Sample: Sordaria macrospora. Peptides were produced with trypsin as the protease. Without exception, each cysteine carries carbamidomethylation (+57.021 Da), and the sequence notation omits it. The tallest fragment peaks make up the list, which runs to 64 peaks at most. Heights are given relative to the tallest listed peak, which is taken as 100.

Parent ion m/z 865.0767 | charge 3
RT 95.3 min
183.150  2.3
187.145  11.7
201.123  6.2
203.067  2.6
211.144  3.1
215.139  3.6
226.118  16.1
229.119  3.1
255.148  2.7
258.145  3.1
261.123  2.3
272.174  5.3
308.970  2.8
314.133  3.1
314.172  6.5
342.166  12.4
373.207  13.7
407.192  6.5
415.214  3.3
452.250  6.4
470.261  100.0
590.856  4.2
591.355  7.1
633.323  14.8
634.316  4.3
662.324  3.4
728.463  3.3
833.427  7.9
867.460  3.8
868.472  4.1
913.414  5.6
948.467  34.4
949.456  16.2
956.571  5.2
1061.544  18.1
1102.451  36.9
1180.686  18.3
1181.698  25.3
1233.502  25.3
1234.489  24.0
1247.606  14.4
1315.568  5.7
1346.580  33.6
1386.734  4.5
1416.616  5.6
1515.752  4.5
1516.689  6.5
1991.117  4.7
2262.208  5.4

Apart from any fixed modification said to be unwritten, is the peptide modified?
No modification to report.

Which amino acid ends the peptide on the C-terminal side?
K = lysine.

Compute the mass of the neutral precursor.
2592.208 Da, obtained as 3 × (m/z − 1.00728).

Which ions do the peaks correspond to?
b2 201.12
int. DS 203.07
int. LD 229.12
y2-H2O 258.15
int. YP 261.12
y3 373.21
y4-H2O 452.25
y4 470.26
y5 633.32
y7 833.43
y8 948.47
y9 1061.54
b9 1102.45
b10 1233.50
b11 1346.58

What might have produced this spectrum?
SIWDDHYANMLWLDSIYPPEK (almost certain, 99%)

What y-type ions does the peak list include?
y3, y4, y5, y7, y8 and y9.

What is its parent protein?
Glucanase (SMACR_09483, A0A8S8ZAB7), residues 390 to 410.

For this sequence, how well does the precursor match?
The m/z calculates to 865.0738, so the error is +3.4 ppm.

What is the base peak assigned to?
Peak at m/z 470.261, assigned y4: the last 4 residues (PPEK), charge 1+.